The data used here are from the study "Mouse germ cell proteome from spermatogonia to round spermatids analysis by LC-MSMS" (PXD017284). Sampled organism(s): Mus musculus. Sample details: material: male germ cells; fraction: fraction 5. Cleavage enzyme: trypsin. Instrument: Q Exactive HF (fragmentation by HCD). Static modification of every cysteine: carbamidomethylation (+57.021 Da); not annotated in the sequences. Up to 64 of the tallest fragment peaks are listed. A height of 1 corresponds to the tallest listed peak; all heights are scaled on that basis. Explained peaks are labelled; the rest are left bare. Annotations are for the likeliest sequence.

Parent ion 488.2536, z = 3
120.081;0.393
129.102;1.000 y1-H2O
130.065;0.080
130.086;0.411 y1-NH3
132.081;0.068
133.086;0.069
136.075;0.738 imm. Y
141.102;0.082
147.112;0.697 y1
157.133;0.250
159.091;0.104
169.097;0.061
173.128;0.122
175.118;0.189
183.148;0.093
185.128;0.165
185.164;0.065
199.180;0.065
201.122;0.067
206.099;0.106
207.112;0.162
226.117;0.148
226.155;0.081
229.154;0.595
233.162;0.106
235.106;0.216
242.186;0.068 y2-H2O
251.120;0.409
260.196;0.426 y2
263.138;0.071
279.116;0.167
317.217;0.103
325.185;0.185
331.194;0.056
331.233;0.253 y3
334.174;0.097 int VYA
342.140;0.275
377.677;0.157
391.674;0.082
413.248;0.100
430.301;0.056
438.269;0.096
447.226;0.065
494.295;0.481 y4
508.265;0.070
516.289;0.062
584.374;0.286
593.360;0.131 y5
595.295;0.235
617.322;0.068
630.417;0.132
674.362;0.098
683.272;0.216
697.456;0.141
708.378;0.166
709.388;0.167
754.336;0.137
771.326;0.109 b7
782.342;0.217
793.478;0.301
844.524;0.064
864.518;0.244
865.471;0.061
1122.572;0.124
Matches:
1. KTVTAMDVVYALK with an aluminium ion in place of three protons (+23.958 Da) (unlocalised), probable, 90%